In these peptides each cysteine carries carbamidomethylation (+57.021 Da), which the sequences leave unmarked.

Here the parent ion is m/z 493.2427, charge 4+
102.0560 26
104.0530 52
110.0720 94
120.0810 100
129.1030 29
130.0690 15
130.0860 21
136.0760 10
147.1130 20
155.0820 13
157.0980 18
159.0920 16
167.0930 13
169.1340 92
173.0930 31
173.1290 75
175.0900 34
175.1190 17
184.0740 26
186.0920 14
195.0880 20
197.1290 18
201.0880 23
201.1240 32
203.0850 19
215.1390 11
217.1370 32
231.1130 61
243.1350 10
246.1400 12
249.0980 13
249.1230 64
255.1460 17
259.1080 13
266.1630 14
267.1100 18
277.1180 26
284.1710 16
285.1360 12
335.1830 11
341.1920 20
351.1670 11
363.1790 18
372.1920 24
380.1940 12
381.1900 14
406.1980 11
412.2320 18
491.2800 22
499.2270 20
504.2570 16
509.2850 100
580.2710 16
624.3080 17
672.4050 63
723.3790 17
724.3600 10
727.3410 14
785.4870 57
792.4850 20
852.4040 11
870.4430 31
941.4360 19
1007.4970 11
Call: EFLMAEIEHFVDPAGHK
P(correct): 99%
Next best: n/a
Formula: C90H132N22O26S
Monoisotopic mass: 1968.9404 Da
Mass error: +0.7 ppm
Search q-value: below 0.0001
Source protein: glycine--tRNA ligase (NCU00405, Q7RYQ5)
Precursor neutral mass: 1968.942 Da
Peak identities:
102.0560,a1
104.0530,immonium M
110.0720,immonium H
120.0810,immonium F
129.1030,y1-H2O
130.0860,y1-NH3
147.1130,y1
167.0930,int(GH-CO)
173.0930,int(AE-CO)
175.0900,int(MA-CO)
195.0880,int(GH)
201.0880,int(AE)
203.0850,int(MA)
215.1390,int(EI-CO)
243.1350,int(EI)
249.0980,int(EH-H2O)
249.1230,a2
255.1460,y5 2+
259.1080,b2-H2O
266.1630,y2-H2O
267.1100,int(EH)
277.1180,b2
284.1710,y2
285.1360,int(HF)
341.1920,y3
363.1790,int(PAGH)
372.1920,b3-H2O
380.1940,int(IEH)
412.2320,y4
499.2270,int(HFVD)
504.2570,y9 2+
509.2850,y5
624.3080,y6
723.3790,y7
870.4430,y8
1007.4970,y9

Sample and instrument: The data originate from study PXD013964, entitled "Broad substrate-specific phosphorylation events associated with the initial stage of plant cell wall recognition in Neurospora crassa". Organism: Neurospora crassa. Sample details: strain: FGSC 2489; genotype: wild type; medium: Vogel's salts, pre-grown on 2% sucrose; treatment: D-galacturonic acid + L-rhamnose; dose: 1 mM each; time: 2 minute. Digest: trypsin. Instrument | Q Exactive.